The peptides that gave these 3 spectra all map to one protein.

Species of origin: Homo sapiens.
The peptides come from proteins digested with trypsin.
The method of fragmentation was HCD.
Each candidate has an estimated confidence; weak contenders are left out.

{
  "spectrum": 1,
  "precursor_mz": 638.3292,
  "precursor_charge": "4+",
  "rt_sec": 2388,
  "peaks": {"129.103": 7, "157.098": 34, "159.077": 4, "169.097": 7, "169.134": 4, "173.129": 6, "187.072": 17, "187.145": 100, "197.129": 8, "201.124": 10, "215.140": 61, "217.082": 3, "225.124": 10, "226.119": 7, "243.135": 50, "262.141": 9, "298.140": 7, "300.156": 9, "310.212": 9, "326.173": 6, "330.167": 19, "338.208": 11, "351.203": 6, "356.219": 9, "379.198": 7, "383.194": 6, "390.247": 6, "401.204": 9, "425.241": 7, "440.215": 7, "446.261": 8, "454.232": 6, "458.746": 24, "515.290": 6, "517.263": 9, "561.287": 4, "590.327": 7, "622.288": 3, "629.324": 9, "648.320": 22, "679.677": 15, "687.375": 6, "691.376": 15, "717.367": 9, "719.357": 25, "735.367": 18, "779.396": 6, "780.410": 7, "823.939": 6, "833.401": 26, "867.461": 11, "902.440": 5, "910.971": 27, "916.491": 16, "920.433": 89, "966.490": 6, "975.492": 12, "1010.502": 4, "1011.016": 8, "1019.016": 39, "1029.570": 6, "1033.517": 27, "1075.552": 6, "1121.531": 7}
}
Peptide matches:
1) TLDALSESSSSVKTDLPQTAESRK (prob. 0.99)
Assignments:
129.103 y(1)-H2O
159.077 internal DA-CO
173.129 internal LS-CO
187.072 internal DA
187.145 a(2)
197.129 b(2)-H2O
201.124 internal LS
215.140 b(2)
217.082 internal SE
226.119 internal PQ
300.156 internal LDA
326.173 internal DLP
330.167 b(3)
383.194 b(4)-H2O
390.247 y(3)
401.204 b(4)
454.232 internal DLPQ
458.746 y(8) 2+
515.290 y(9) 2+
590.327 y(5)
679.677 y(19) 3+
687.375 y(12) 2+
691.376 y(6)
717.367 y(20) 3+
779.396 y(22) 3+
823.939 y(15) 2+
867.461 y(16) 2+
910.971 y(17) 2+
916.491 y(8)
966.490 y(18)-H2O 2+
975.492 y(18) 2+
1010.502 y(19)-NH3 2+
1019.016 y(19) 2+
1029.570 y(9)
1075.552 y(20) 2+

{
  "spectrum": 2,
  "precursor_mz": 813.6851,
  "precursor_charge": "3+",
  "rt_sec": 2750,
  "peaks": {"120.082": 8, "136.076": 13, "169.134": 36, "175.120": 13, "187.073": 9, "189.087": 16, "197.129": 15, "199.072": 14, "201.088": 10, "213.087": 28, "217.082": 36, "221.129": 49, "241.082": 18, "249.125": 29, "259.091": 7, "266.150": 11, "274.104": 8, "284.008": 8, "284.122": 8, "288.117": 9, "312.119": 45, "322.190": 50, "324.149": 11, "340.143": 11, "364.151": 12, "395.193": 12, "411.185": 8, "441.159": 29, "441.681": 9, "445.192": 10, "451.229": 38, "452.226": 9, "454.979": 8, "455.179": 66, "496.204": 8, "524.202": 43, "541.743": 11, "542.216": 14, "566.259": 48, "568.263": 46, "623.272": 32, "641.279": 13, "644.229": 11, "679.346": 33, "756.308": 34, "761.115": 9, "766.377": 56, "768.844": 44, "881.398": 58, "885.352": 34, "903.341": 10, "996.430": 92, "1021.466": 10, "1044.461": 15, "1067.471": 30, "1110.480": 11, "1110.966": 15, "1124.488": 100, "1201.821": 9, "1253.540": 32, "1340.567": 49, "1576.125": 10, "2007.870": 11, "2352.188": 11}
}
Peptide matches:
1) [+42.0106]-SEAETVDEPVSEGADDSLDEFR (prob. 0.99)
Assignments:
120.082 immonium F
169.134 internal PV-CO
175.120 y(1)
187.073 internal EG
189.087 internal SE-CO
197.129 internal PV
199.072 internal SE-H2O
201.088 internal EA
217.082 internal SE
241.082 b(2)-H2O
259.091 b(2)
274.104 internal SEG
312.119 b(3)-H2O
322.190 y(2)
441.159 b(4)-H2O
445.192 internal ETVD
451.229 y(3)
542.216 b(5)-H2O
566.259 y(4)
641.279 b(6)-H2O
679.346 y(5)
756.308 b(7)-H2O
766.377 y(6)
768.844 y(14) 2+
881.398 y(7)
885.352 b(8)-H2O
903.341 b(8)
996.430 y(8)
1067.471 y(9)
1124.488 y(10)
1253.540 y(11)
1340.567 y(12)

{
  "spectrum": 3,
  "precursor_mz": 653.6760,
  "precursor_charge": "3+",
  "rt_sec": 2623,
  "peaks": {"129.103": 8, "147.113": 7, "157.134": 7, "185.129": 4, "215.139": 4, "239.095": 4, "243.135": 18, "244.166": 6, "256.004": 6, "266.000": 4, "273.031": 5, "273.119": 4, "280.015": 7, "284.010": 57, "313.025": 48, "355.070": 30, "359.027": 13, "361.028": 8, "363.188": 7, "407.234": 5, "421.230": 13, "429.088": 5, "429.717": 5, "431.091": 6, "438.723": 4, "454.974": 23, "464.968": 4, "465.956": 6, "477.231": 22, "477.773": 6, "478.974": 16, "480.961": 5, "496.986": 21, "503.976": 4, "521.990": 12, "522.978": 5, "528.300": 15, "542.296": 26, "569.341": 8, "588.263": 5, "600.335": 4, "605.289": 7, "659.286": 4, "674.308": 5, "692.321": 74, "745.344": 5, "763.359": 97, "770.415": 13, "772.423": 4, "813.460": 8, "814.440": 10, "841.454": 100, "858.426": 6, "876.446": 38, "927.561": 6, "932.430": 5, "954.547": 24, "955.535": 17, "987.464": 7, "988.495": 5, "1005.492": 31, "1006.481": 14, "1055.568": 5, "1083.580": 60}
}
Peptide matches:
1) ADRILSGGALELASQNTDK (prob. 0.99)
Assignments:
129.103 y(1)-H2O
147.113 y(1)
157.134 internal AL-CO
185.129 internal AL
215.139 internal LE-CO
243.135 internal LE
273.119 internal SGGA
363.188 y(3)
421.230 b(9) 2+
429.717 y(8)-H2O 2+
438.723 y(8) 2+
477.231 y(4)
477.773 b(10) 2+
542.296 b(11) 2+
569.341 b(5)
588.263 y(5)-NH3
605.289 y(5)
674.308 y(6)-H2O
692.321 y(6)
745.344 y(7)-H2O
763.359 y(7)
770.415 b(8)
813.460 a(9)
841.454 b(9)
858.426 y(8)-H2O
876.446 y(8)
1005.492 y(9)
1083.580 b(11)

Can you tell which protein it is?
Uncharacterized protein C19orf44 (C19orf44, Q9H6X5).

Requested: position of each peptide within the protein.
ADRILSGGALELASQNTDK (131-149), SEAETVDEPVSEGADDSLDEFR (340-361), TLDALSESSSSVKTDLPQTAESRK (494-517).

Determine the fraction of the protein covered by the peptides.
The sequence coverage is 65 of 657 residues, equal to 10%.